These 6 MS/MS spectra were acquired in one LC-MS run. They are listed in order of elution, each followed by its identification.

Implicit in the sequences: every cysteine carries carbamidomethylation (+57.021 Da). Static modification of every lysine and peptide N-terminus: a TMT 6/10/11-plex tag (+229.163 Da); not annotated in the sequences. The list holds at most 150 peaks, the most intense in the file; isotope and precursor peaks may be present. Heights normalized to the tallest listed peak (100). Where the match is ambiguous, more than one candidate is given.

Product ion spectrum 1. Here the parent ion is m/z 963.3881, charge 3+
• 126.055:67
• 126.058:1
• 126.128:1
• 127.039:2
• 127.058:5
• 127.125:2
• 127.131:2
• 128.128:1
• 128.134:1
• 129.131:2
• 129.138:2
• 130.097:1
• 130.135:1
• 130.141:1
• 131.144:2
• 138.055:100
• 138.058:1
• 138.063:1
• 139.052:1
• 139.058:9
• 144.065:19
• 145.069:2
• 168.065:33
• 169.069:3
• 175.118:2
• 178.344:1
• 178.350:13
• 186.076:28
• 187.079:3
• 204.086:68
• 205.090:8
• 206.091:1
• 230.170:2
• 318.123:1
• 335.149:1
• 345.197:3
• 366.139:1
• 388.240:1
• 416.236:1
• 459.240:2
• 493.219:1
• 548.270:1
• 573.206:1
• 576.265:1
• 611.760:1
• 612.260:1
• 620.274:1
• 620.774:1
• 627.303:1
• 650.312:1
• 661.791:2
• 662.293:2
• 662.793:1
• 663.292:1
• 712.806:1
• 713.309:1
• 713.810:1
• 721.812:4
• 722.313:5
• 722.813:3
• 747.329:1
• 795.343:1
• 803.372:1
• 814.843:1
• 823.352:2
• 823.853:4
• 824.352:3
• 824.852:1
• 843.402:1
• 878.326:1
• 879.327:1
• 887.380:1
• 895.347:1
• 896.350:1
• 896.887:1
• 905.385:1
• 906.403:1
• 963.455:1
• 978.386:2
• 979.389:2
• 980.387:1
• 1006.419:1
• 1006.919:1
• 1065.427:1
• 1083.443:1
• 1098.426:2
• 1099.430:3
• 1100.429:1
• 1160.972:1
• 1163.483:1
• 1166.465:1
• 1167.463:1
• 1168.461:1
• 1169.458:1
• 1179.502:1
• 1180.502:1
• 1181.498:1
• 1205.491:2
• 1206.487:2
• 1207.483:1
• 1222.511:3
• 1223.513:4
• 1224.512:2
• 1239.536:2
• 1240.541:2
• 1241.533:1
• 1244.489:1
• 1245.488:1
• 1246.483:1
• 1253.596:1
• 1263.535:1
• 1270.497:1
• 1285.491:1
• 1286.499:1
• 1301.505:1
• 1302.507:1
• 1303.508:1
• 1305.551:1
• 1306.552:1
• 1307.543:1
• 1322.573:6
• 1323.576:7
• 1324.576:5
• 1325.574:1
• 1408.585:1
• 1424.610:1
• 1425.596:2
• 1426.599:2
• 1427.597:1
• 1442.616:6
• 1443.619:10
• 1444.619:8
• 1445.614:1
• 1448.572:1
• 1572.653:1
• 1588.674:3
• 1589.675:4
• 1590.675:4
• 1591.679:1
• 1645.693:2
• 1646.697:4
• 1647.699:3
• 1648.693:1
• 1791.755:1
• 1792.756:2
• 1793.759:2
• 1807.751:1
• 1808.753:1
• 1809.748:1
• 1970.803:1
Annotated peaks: y1+ at 175.118, y2+ at 335.149, y4+ at 493.219, b1+ at 345.197, b3+ at 576.265, b5+ at 747.329, a2+ at 388.240, HexNAc fragment oxonium at 138.055, HexNAc fragment oxonium at 144.065, HexNAc-2H2O oxonium at 168.065, HexNAc-H2O oxonium at 186.076, HexNAc oxonium at 204.086, HexHexNAc oxonium at 366.139, Y1++ at 721.812, Y2++ at 823.352, Y0+ at 1239.536, Y1+ at 1442.616, Y1+Fuc+ at 1588.674, Y2+ at 1645.693, intact tag at 230.170, tag reporter at 126.128, tag reporter at 127.125, tag reporter at 127.131, tag reporter at 128.128, tag reporter at 128.134, tag reporter at 129.131, tag reporter at 129.138, tag reporter at 130.135, tag reporter at 130.141, tag reporter at 131.144, HexNAc fragment oxonium iso1 at 145.069, HexNAc-2H2O oxonium iso1 at 169.069, HexNAc-H2O oxonium iso1 at 187.079, HexNAc oxonium iso1 at 205.090, HexNAc oxonium iso2 at 206.091, Y1++ iso1 at 722.313, Y1++ iso2 at 722.813, Y2++ iso1 at 823.853, Y2++ iso2 at 824.352, Y2++ iso3 at 824.852, Y0+ iso1 at 1240.541, Y0+ iso2 at 1241.533, Y1+ iso1 at 1443.619, Y1+ iso2 at 1444.619, Y1+ iso3 at 1445.614, Y1+Fuc+ iso1 at 1589.675, Y1+Fuc+ iso2 at 1590.675, Y1+Fuc+ iso3 at 1591.679, Y2+ iso1 at 1646.697, Y2+ iso2 at 1647.699, Y2+ iso3 at 1648.693
Top hit: DACGN(HexNAc5Hex3Fuc1)GTCR selected as M+1
Match confidence: fairly high, 90%
Alternatives: nothing close

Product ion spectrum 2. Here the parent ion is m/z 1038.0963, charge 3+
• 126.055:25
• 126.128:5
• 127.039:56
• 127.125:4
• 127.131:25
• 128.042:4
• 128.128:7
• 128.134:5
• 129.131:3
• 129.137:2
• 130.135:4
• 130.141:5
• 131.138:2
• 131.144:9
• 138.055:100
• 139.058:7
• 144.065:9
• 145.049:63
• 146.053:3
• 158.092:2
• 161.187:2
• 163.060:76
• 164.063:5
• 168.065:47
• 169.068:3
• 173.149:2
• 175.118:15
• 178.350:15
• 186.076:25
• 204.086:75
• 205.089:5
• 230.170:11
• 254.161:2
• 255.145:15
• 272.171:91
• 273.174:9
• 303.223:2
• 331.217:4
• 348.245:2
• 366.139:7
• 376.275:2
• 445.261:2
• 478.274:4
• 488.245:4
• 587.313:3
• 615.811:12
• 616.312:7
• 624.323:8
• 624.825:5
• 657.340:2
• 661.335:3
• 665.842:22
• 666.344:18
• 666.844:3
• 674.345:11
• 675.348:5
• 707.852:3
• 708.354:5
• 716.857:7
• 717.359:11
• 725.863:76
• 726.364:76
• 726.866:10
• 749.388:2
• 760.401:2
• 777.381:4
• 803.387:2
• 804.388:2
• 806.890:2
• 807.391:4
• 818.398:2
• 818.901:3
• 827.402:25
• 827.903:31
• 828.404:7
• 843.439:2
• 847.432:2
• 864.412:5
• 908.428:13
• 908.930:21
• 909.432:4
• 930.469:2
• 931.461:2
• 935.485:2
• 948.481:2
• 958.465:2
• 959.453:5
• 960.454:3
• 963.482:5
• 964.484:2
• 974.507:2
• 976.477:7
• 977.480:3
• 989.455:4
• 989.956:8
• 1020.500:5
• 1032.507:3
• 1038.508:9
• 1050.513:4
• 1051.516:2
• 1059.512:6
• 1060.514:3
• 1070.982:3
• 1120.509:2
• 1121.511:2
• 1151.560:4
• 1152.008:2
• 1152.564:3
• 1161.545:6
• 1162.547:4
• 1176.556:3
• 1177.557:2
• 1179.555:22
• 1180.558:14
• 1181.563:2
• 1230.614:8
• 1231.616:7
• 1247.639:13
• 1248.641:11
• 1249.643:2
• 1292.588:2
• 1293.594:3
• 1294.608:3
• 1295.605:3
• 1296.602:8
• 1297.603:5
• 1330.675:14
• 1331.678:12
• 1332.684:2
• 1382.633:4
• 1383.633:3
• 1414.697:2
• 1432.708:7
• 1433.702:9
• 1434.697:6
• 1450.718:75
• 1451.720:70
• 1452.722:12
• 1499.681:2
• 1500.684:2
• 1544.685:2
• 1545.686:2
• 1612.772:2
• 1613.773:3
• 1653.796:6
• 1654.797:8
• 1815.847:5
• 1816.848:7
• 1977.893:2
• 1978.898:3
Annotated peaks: y1+ at 175.118, y2+ at 272.171, y4+ at 488.245, y5+ at 587.313, y6+ at 674.345, y7+ at 803.387, b1+ at 331.217, b2+ at 445.261, b4+ at 661.335, b5+ at 760.401, b6+ at 847.432, b7+ at 976.477, y1-NH3+ at 158.092, y2-H2O+ at 254.161, y2-NH3+ at 255.145, b7-H2O+ at 958.465, b7-NH3+ at 959.453, a1+ at 303.223, a7+ at 948.481, HexNAc fragment oxonium at 138.055, HexNAc fragment oxonium at 144.065, HexNAc-2H2O oxonium at 168.065, HexNAc-H2O oxonium at 186.076, HexNAc oxonium at 204.086, HexHexNAc oxonium at 366.139, Y0++ at 624.323, Y1++ at 725.863, Y2++ at 827.402, Y3++ at 908.428, Y4++ at 989.455, Y0+ at 1247.639, Y1+ at 1450.718, Y2+ at 1653.796, Y3+ at 1815.847, Y4+ at 1977.893, intact tag at 230.170, tag reporter at 126.128, tag reporter at 127.125, tag reporter at 127.131, tag reporter at 128.128, tag reporter at 128.134, tag reporter at 129.131, tag reporter at 129.137, tag reporter at 130.135, tag reporter at 130.141, tag reporter at 131.138, tag reporter at 131.144, HexNAc fragment oxonium iso1 at 139.058, HexNAc-2H2O oxonium iso1 at 169.068, HexNAc oxonium iso1 at 205.089, y2+ iso1 at 273.174, Y0++ iso1 at 624.825, y6+ iso1 at 675.348, Y1++ iso1 at 726.364, Y1++ iso2 at 726.866, y7+ iso1 at 804.388, Y2++ iso1 at 827.903, Y2++ iso2 at 828.404, Y3++ iso1 at 908.930, Y3++ iso2 at 909.432, b7-NH3+ iso1 at 960.454, b7+ iso1 at 977.480, Y4++ iso1 at 989.956, Y0+ iso1 at 1248.641, Y0+ iso2 at 1249.643, Y1+ iso1 at 1451.720, Y1+ iso2 at 1452.722, Y2+ iso1 at 1654.797, Y3+ iso1 at 1816.848, Y4+ iso1 at 1978.898
Top hit: TN(HexNAc2Hex9)ESVSEPR
Match confidence: fairly high, 90%
Alternatives: nothing close
Precursor mass error: -0.9 ppm
From protein: Zinc transporter ZIP6 (SLC39A6, Q13433)

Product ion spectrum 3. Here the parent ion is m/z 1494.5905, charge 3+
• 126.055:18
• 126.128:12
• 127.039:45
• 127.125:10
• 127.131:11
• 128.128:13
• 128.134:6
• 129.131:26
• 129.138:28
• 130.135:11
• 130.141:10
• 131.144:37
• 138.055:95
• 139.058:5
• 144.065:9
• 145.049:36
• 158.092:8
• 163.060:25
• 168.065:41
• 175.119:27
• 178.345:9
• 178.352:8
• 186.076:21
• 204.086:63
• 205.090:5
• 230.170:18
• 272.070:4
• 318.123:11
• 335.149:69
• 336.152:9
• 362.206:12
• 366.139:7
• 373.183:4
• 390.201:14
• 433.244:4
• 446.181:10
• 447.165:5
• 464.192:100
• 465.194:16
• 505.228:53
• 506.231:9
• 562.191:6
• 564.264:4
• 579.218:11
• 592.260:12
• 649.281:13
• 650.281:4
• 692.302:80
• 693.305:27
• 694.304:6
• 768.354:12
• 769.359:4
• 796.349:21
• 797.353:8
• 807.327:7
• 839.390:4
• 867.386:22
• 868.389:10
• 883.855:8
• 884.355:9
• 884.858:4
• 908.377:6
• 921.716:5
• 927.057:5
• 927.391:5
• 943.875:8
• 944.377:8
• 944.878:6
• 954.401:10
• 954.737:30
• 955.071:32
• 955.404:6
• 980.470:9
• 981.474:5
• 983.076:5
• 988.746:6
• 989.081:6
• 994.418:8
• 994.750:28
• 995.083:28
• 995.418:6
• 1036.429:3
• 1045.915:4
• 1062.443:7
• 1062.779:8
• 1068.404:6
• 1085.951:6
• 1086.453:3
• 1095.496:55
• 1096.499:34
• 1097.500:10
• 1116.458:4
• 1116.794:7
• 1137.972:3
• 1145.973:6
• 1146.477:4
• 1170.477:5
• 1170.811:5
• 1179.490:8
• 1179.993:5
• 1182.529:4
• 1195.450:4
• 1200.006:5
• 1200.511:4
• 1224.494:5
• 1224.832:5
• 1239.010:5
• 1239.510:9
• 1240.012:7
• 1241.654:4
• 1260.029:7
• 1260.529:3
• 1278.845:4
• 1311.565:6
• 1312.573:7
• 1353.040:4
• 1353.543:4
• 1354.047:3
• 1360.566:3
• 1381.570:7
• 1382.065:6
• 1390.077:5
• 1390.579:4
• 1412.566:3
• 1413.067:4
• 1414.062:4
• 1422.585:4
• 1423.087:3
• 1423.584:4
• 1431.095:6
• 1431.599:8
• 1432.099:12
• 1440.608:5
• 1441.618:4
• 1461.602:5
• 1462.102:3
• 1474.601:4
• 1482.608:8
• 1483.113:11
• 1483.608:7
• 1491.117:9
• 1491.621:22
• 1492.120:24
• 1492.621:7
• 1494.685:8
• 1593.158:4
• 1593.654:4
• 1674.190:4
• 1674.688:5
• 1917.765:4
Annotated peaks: y1+ at 175.119, y2+ at 335.149, y3+ at 464.192, y4+ at 579.218, y5+ at 692.302, y6+ at 807.327, y7+ at 908.377, y8+ at 1068.404, b1+ at 390.201, b2+ at 505.228, b3+ at 592.260, b4+ at 649.281, b5+ at 796.349, b6+ at 867.386, b7+ at 980.470, b8+ at 1095.496, b9+ at 1182.529, b10+ at 1311.565, b11+ at 1440.608, y1-NH3+ at 158.092, y2-NH3+ at 318.123, y3-H2O+ at 446.181, y3-NH3+ at 447.165, y4-NH3+ at 562.191, a1+ at 362.206, a3+ at 564.264, a5+ at 768.354, a6+ at 839.390, HexNAc fragment oxonium at 138.055, HexNAc fragment oxonium at 144.065, HexNAc-2H2O oxonium at 168.065, HexNAc-H2O oxonium at 186.076, HexNAc oxonium at 204.086, HexHexNAc oxonium at 366.139, Y1+++ at 994.418, Y1++ at 1491.117, intact tag at 230.170, tag reporter at 126.128, tag reporter at 127.125, tag reporter at 127.131, tag reporter at 128.128, tag reporter at 128.134, tag reporter at 129.131, tag reporter at 129.138, tag reporter at 130.135, tag reporter at 130.141, tag reporter at 131.144, HexNAc fragment oxonium iso1 at 139.058, HexNAc oxonium iso1 at 205.090, y2+ iso1 at 336.152, y3+ iso1 at 465.194, b2+ iso1 at 506.231, b4+ iso1 at 650.281, y5+ iso1 at 693.305, y5+ iso2 at 694.304, a5+ iso1 at 769.359, b5+ iso1 at 797.353, b6+ iso1 at 868.389, b7+ iso1 at 981.474, Y1+++ iso1 at 994.750, Y1+++ iso2 at 995.083, Y1+++ iso3 at 995.418, b8+ iso1 at 1096.499, b8+ iso2 at 1097.500, b10+ iso1 at 1312.573, b11+ iso1 at 1441.618, Y1++ iso1 at 1491.621, Y1++ iso2 at 1492.120, Y1++ iso3 at 1492.621
Top hit: CDSGFALDSEERN(HexNAc2Hex8)CTDIDECR selected as M+1
Match confidence: fairly high, 90%
Alternatives: nothing close

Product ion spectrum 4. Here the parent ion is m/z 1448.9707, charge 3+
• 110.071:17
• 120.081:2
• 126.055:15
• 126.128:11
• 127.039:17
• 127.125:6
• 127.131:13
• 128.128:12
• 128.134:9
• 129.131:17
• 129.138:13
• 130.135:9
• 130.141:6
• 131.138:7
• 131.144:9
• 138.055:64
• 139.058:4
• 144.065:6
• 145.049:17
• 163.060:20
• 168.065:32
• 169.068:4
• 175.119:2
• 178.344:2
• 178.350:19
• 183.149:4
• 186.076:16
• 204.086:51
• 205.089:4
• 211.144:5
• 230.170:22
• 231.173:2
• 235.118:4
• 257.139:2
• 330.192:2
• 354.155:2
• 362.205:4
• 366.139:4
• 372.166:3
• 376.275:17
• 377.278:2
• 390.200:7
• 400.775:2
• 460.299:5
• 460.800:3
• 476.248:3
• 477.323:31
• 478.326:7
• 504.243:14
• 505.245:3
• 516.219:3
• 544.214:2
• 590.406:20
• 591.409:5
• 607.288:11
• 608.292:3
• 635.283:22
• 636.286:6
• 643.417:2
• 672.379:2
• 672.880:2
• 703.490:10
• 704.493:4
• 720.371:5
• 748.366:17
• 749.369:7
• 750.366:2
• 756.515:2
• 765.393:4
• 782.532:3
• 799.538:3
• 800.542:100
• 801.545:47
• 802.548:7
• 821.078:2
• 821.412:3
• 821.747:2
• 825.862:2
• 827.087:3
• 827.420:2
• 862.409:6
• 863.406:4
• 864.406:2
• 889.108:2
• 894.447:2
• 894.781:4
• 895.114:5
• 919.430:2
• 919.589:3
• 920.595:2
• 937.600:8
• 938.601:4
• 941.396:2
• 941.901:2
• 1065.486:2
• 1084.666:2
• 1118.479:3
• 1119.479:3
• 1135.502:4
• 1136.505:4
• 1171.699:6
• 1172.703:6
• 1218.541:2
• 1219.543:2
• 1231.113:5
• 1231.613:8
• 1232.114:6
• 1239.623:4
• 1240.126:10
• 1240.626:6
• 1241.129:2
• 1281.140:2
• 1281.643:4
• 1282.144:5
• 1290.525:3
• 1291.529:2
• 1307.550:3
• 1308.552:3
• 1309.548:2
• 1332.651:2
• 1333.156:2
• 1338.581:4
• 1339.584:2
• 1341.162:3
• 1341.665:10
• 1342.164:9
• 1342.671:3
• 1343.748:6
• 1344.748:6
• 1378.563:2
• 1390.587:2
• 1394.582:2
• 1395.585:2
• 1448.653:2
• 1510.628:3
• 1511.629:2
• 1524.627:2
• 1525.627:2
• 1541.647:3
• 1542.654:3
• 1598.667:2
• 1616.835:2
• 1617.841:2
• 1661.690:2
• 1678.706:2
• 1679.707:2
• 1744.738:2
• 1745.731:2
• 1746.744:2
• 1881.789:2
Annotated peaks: y1+ at 376.275, y2+ at 477.323, y3+ at 590.406, y4+ at 703.490, y5+ at 800.542, y5++ at 400.775, y6+ at 937.600, y7+ at 1084.666, y8+ at 1171.699, y10+ at 1343.748, y10++ at 672.379, y13+ at 1616.835, b1+ at 390.200, b2+ at 504.243, b3+ at 635.283, b4+ at 748.366, b5+ at 862.409, b6+ at 919.430, b8+ at 1135.502, b10+ at 1307.550, b11+ at 1394.582, b12+ at 1541.647, b13+ at 1678.706, y2-NH3+ at 460.299, y5-H2O+ at 782.532, y6-H2O+ at 919.589, b8-NH3+ at 1118.479, b10-NH3+ at 1290.525, b12-NH3+ at 1524.627, b13-NH3+ at 1661.690, a1+ at 362.205, a2+ at 476.248, a3+ at 607.288, a4+ at 720.371, HexNAc fragment oxonium at 138.055, HexNAc fragment oxonium at 144.065, HexNAc-2H2O oxonium at 168.065, HexNAc-H2O oxonium at 186.076, HexNAc oxonium at 204.086, HexHexNAc oxonium at 366.139, Y1+++ at 894.447, Y0++ at 1239.623, Y1++ at 1341.162, int. PL-CO at 183.149, int. PL at 211.144, int. HP at 235.118, int. SFH-H2O at 354.155, int. SFH at 372.166, immonium H at 110.071, immonium F at 120.081, intact tag at 230.170, tag reporter at 126.128, tag reporter at 127.125, tag reporter at 127.131, tag reporter at 128.128, tag reporter at 128.134, tag reporter at 129.131, tag reporter at 129.138, tag reporter at 130.135, tag reporter at 130.141, tag reporter at 131.138, tag reporter at 131.144, HexNAc fragment oxonium iso1 at 139.058, HexNAc-2H2O oxonium iso1 at 169.068, HexNAc oxonium iso1 at 205.089, intact tag iso1 at 231.173, y1+ iso1 at 377.278, y2+ iso1 at 478.326, b2+ iso1 at 505.245, y3+ iso1 at 591.409, a3+ iso1 at 608.292, b3+ iso1 at 636.286, y10++ iso1 at 672.880, y4+ iso1 at 704.493, b4+ iso1 at 749.369, b4+ iso2 at 750.366, y5+ iso1 at 801.545, y5+ iso2 at 802.548, b5+ iso1 at 863.406, b5+ iso2 at 864.406, Y1+++ iso1 at 894.781, Y1+++ iso2 at 895.114, y6-H2O+ iso1 at 920.595, y6+ iso1 at 938.601, b8-NH3+ iso1 at 1119.479, b8+ iso1 at 1136.505, y8+ iso1 at 1172.703, Y0++ iso1 at 1240.126, Y0++ iso2 at 1240.626, Y0++ iso3 at 1241.129, b10-NH3+ iso1 at 1291.529, b10+ iso1 at 1308.552, b10+ iso2 at 1309.548, Y1++ iso1 at 1341.665, Y1++ iso2 at 1342.164, Y1++ iso3 at 1342.671, y10+ iso1 at 1344.748, b11+ iso1 at 1395.585, b12-NH3+ iso1 at 1525.627, b12+ iso1 at 1542.654, y13+ iso1 at 1617.841, b13+ iso1 at 1679.707
Top hit: CNMIN(HexNAc2Hex9)GTDGDSFHPLITK selected as M+2
Match confidence: fairly high, 90%
Alternatives: nothing close
From protein: Lysosome membrane protein 2 (SCARB2, Q14108)

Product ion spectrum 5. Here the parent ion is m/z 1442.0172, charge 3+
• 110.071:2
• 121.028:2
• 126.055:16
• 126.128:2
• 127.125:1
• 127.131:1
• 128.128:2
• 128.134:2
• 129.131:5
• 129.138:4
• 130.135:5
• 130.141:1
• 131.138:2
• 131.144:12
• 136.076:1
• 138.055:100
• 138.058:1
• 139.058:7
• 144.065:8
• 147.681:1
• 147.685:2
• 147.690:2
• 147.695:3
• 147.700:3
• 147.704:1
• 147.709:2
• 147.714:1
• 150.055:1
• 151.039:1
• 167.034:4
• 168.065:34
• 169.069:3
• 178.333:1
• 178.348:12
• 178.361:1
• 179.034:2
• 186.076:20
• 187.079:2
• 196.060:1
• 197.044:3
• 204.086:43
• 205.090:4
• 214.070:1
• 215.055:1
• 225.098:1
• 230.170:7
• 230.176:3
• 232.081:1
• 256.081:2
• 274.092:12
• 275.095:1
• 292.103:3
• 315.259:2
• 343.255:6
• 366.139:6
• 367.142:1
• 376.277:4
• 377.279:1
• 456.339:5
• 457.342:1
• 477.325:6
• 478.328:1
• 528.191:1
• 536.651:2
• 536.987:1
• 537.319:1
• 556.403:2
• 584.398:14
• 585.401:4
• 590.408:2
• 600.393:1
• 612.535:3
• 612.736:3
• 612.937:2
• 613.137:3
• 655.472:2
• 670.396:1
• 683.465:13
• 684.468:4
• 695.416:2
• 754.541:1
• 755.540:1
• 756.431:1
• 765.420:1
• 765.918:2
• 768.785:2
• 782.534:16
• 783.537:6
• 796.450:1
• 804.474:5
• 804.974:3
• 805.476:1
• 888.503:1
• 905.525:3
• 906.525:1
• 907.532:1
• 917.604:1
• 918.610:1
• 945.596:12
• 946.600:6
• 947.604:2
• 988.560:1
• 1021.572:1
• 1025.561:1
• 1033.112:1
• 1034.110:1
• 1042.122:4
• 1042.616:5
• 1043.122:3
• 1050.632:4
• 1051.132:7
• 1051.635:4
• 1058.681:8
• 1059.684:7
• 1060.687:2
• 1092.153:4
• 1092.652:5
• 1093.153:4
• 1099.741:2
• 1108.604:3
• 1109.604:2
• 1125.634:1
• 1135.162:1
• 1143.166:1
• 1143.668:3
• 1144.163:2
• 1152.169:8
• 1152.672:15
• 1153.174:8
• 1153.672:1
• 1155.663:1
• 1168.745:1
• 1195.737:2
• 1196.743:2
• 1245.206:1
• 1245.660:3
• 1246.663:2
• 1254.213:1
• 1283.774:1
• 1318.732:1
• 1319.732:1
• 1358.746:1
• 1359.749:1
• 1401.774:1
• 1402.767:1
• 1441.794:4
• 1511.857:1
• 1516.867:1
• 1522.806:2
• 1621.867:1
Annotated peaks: y1+ at 376.277, y2+ at 477.325, y3+ at 590.408, y6+ at 905.525, y8+ at 1155.663, y9+ at 1318.732, b1+ at 343.255, b2+ at 456.339, b3+ at 584.398, b4+ at 683.465, b5+ at 782.534, b6+ at 945.596, b7+ at 1058.681, b8+ at 1195.737, y6-NH3+ at 888.503, y7-NH3+ at 1025.561, a1+ at 315.259, a3+ at 556.403, a4+ at 655.472, a5+ at 754.541, a6+ at 917.604, HexNAc fragment oxonium at 138.055, HexNAc fragment oxonium at 144.065, HexNAc-2H2O oxonium at 168.065, HexNAc-H2O oxonium at 186.076, HexNAc oxonium at 204.086, HexHexNAc oxonium at 366.139, Hex2HexNAc oxonium at 528.191, Y0++ at 1050.632, Y1++ at 1152.169, int. HS at 225.098, immonium H at 110.071, intact tag at 230.170, tag reporter at 126.128, tag reporter at 127.125, tag reporter at 127.131, tag reporter at 128.128, tag reporter at 128.134, tag reporter at 129.131, tag reporter at 129.138, tag reporter at 130.135, tag reporter at 130.141, tag reporter at 131.138, tag reporter at 131.144, HexNAc fragment oxonium iso1 at 139.058, HexNAc-2H2O oxonium iso1 at 169.069, HexNAc-H2O oxonium iso1 at 187.079, HexNAc oxonium iso1 at 205.090, HexHexNAc oxonium iso1 at 367.142, y1+ iso1 at 377.279, b2+ iso1 at 457.342, y2+ iso1 at 478.328, b3+ iso1 at 585.401, b4+ iso1 at 684.468, b5+ iso1 at 783.537, y6+ iso1 at 906.525, a6+ iso1 at 918.610, b6+ iso1 at 946.600, b6+ iso2 at 947.604, Y0++ iso1 at 1051.132, Y0++ iso2 at 1051.635, b7+ iso1 at 1059.684, b7+ iso2 at 1060.687, Y1++ iso1 at 1152.672, Y1++ iso2 at 1153.174, Y1++ iso3 at 1153.672, b8+ iso1 at 1196.743, y9+ iso1 at 1319.732
Top hit: LLQVVYLHSNNITK carrying about 2223 Da of N-glycan of unsettled composition, taking the precursor as the M+1 isotope peak
Match confidence: fairly high, 90%
Alternatives: nothing close

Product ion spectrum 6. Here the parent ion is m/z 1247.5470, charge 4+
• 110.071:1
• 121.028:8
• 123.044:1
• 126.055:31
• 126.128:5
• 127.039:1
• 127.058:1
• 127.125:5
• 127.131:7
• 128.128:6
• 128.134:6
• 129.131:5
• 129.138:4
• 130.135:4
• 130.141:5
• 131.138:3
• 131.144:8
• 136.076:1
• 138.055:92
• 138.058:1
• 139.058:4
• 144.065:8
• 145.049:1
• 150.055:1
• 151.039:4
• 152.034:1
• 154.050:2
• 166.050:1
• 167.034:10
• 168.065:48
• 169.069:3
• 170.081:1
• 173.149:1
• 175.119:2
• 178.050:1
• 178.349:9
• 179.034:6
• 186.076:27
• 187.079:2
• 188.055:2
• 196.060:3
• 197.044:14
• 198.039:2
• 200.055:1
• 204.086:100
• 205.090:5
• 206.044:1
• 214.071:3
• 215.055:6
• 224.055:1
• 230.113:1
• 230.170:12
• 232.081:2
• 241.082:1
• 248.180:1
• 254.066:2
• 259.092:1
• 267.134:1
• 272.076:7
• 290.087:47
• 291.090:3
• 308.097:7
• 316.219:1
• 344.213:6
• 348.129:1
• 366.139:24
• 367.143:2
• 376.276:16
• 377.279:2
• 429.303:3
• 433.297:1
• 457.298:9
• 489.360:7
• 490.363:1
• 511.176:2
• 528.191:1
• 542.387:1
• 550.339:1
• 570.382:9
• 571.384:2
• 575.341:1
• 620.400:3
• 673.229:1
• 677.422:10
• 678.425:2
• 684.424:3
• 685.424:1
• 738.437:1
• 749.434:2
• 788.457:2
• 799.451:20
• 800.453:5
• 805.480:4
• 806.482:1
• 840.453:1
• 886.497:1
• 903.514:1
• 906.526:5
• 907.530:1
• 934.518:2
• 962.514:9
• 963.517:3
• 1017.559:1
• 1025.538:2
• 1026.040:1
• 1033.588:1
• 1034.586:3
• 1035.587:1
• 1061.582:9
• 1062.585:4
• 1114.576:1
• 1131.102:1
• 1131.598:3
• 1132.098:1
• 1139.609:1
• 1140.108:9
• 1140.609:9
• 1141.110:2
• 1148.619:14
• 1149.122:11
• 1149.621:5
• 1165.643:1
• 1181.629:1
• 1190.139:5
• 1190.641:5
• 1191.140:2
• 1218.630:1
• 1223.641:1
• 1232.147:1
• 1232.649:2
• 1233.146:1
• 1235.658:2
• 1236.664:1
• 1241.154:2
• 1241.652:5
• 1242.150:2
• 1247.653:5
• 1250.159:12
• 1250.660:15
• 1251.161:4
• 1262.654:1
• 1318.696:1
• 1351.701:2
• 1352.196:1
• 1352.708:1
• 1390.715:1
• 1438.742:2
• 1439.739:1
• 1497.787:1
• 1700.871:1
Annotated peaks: y1+ at 376.276, y2+ at 489.360, y3+ at 620.400, y4+ at 677.422, y5+ at 805.480, y6+ at 906.526, y7+ at 1034.586, y9+ at 1235.658, b1+ at 344.213, b2+ at 457.298, b3+ at 570.382, b4+ at 684.424, b5+ at 799.451, b6+ at 962.514, b7+ at 1061.582, b8+ at 1148.619, b9+ at 1262.654, b10+ at 1390.715, y5-NH3+ at 788.457, y7-NH3+ at 1017.559, b8-NH3+ at 1131.598, a1+ at 316.219, a2+ at 429.303, a3+ at 542.387, a6+ at 934.518, a7+ at 1033.588, HexNAc fragment oxonium at 138.055, HexNAc fragment oxonium at 144.065, HexNAc-2H2O oxonium at 168.065, HexNAc-H2O oxonium at 186.076, HexNAc oxonium at 204.086, NeuGc-H2O oxonium at 290.087, NeuGc oxonium at 308.097, HexHexNAc oxonium at 366.139, Hex2HexNAc oxonium at 528.191, Y1++ at 1250.159, Y2++ at 1351.701, int. QT at 230.113, immonium Y at 136.076, intact tag at 230.170, tag reporter at 126.128, tag reporter at 127.125, tag reporter at 127.131, tag reporter at 128.128, tag reporter at 128.134, tag reporter at 129.131, tag reporter at 129.138, tag reporter at 130.135, tag reporter at 130.141, tag reporter at 131.138, tag reporter at 131.144, HexNAc fragment oxonium iso1 at 139.058, HexNAc-2H2O oxonium iso1 at 169.069, HexNAc-H2O oxonium iso1 at 187.079, HexNAc oxonium iso1 at 205.090, NeuGc-H2O oxonium iso1 at 291.090, HexHexNAc oxonium iso1 at 367.143, y1+ iso1 at 377.279, y2+ iso1 at 490.363, b3+ iso1 at 571.384, y4+ iso1 at 678.425, b4+ iso1 at 685.424, b5+ iso1 at 800.453, y5+ iso1 at 806.482, y6+ iso1 at 907.530, b6+ iso1 at 963.517, y7+ iso1 at 1035.587, b7+ iso1 at 1062.585, b8+ iso1 at 1149.621, y9+ iso1 at 1236.664, Y1++ iso1 at 1250.660, Y1++ iso2 at 1251.161, Y2++ iso1 at 1352.196, Y2++ iso2 at 1352.708
Top hit: NLINDYVSNQTQGMIK with an N-glycan of about 2691 Da, composition not settled
Match confidence: fairly high, 90%
Alternatives: nothing close

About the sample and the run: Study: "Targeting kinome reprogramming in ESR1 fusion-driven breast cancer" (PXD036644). Species in the dataset: Homo sapiens and Mus musculus. Recorded for this sample: material: patient-derived xenograft tumor; clinical group: ER-positive breast cancer; fraction: 04. Protein digestion was performed with trypsin. The measurements used LTQ Orbitrap as the mass spectrometer and HCD for fragmentation.